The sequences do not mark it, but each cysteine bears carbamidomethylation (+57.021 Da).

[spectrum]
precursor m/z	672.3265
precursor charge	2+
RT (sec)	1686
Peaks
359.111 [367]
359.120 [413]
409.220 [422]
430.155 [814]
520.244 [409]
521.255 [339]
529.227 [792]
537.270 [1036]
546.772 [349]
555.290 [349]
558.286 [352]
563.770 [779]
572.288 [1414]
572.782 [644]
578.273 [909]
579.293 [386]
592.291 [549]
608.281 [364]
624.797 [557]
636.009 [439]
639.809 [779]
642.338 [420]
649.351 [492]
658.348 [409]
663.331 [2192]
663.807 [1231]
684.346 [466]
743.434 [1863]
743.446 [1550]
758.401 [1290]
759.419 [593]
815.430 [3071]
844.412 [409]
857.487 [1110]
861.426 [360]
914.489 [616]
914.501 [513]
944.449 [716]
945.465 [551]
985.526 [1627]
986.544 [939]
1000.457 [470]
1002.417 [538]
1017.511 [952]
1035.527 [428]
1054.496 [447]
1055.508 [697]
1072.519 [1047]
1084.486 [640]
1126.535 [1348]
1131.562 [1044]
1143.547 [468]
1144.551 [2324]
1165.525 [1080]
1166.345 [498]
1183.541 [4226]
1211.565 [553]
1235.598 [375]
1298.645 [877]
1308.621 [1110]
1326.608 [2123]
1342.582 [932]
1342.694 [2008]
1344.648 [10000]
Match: DPNCNPTTGIVR (confidence 90%)
PTMs: only the fixed ones
Chemical formula: C54H90N18O20S
Calculated mass: 1342.6299 Da
Intensity explained: 10%
Cleavages seen: 4 of 11
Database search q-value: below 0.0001
Neutral mass: 1342.638 Da
Residues the ladder does not order: D1-P2, P6-R12
Peak assignments:
743.446: y7
663.807: parent-NH3++
857.487: y8
1131.562: y10
1017.511: y9
1211.565: y11-NH3

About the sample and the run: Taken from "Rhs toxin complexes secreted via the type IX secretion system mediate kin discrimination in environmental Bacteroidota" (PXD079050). The sample analysed here came from Chryseobacterium nematophagum. The study asks how Rhs toxin complexes (RtnA, RtnB, RtnC) of Chryseobacterium nematophagum are secreted and whether secretion depends on the type IX secretion system. Culture supernatant proteins (secretomes) from wild type and a T9SS mutant were compared by label-free proteomics, three replicates each. Proteolysis was carried out with trypsin. Source instrument: timsTOF HT.